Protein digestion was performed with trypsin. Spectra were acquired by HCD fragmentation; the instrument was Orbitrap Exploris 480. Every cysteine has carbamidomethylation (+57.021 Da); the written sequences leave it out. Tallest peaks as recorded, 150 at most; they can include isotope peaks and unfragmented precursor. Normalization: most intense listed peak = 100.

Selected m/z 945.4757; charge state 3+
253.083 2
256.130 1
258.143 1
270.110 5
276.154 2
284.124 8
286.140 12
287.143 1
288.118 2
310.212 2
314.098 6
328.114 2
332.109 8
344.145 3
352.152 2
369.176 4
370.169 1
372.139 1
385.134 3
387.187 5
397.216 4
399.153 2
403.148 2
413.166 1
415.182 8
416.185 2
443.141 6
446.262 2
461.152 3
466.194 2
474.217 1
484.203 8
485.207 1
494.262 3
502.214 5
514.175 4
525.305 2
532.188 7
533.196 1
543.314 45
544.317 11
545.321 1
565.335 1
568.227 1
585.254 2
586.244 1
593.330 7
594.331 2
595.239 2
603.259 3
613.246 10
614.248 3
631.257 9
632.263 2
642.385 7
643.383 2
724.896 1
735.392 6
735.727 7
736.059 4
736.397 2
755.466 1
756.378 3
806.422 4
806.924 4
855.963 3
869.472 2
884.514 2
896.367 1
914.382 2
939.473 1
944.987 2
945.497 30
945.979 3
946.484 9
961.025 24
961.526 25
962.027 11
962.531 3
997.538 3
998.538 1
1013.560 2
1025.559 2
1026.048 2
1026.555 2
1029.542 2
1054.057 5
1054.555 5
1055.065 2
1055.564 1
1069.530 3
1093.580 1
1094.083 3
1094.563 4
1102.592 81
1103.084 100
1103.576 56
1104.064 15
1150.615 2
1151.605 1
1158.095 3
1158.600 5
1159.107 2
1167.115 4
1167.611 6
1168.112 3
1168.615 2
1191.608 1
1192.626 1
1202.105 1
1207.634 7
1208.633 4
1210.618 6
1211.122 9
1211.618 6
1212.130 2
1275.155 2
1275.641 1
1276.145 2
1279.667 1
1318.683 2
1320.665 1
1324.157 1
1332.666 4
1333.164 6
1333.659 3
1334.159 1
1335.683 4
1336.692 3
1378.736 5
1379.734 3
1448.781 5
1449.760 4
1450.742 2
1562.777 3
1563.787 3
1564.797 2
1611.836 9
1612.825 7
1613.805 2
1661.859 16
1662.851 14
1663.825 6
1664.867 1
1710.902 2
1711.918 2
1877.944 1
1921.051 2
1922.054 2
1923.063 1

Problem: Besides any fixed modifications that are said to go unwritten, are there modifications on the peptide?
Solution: Nope.

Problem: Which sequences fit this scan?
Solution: AVDESEPGEPLVYLQGHEEIVPGLEK (0.99)

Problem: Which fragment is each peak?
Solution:
  276.15 y2
  446.26 y4
  543.31 y5
  642.39 y6
  755.47 y7
  884.51 y8
  1013.56 y9
  1150.62 y10
  1207.63 y11
  1335.68 y12
  1448.78 y13
  724.90 y13(2+)
  1611.84 y14
  806.42 y14(2+)
  1710.90 y15
  855.96 y15(2+)
  1921.05 y17
  961.03 y17(2+)
  1025.56 y18(2+)
  1054.06 y19(2+)
  1102.59 y20(2+)
  1167.12 y21(2+)
  1210.62 y22(2+)
  1275.16 y23(2+)
  1332.67 y24(2+)
  286.14 b3
  415.18 b4
  502.21 b5
  631.26 b6
  914.38 b9
  525.31 y5-H2O
  1318.68 y12-NH3
  1093.58 y20-H2O(2+)
  1094.08 y20-NH3(2+)
  1158.10 y21-H2O(2+)
  1158.60 y21-NH3(2+)
  1202.11 y22-NH3(2+)
  1324.16 y24-NH3(2+)
  484.20 b5-H2O
  613.25 b6-H2O
  896.37 b9-H2O
  258.14 a3
  387.19 a4
  474.22 a5
  603.26 a6
  939.47 precursor-H2O(3+)
  284.12 int EPG
  310.21 int PLV
  314.10 int DES-H2O
  332.11 int DES
  344.15 int VDE
  413.17 int EPGE
  461.15 int DESE
  494.26 int PGEPL
  593.33 int PGEPLV
  287.14 b3 isotope
  416.19 b4 isotope
  485.21 b5-H2O isotope
  544.32 y5 isotope
  545.32 y5 2nd isotope
  594.33 int PGEPLV isotope
  614.25 b6-H2O isotope
  632.26 b6 isotope
  643.38 y6 isotope
  806.92 y14(2+) isotope
  961.53 y17(2+) isotope
  962.03 y17(2+) 2nd isotope
  962.53 y17(2+) 3rd isotope
  1054.56 y19(2+) isotope
  1055.07 y19(2+) 2nd isotope
  1055.56 y19(2+) 3rd isotope
  1103.08 y20(2+) isotope
  1103.58 y20(2+) 2nd isotope
  1159.11 y21-NH3(2+) isotope
  1167.61 y21(2+) isotope
  1168.11 y21(2+) 2nd isotope
  1168.62 y21(2+) 3rd isotope
  1208.63 y11 isotope
  1211.12 y22(2+) isotope
  1211.62 y22(2+) 2nd isotope
  1212.13 y22(2+) 3rd isotope
  1333.16 y24(2+) isotope
  1333.66 y24(2+) 2nd isotope
  1334.16 y24(2+) 3rd isotope
  1336.69 y12 isotope
  1711.92 y15 isotope
  1922.05 y17 isotope
  1923.06 y17 2nd isotope

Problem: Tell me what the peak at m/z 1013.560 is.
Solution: mz=1013.560; ion=y9; description=the last 9 residues (EEIVPGLEK), charge 1+

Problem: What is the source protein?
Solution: Peptidyl-prolyl cis-trans isomerase (BHS09_18915, A0AAE6KWD1), residues 22 to 47; the same sequence is also encoded elsewhere (other genes: 1).

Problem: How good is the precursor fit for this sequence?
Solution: We calculate m/z 945.4747, so the error is +1.1 ppm.

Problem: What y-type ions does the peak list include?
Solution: y2, y4, y5, y6, y7, y8, y9, y10, y11, y12, y13, y14, y15, y17, y18, y19, y20, y21, y22, y23 and y24.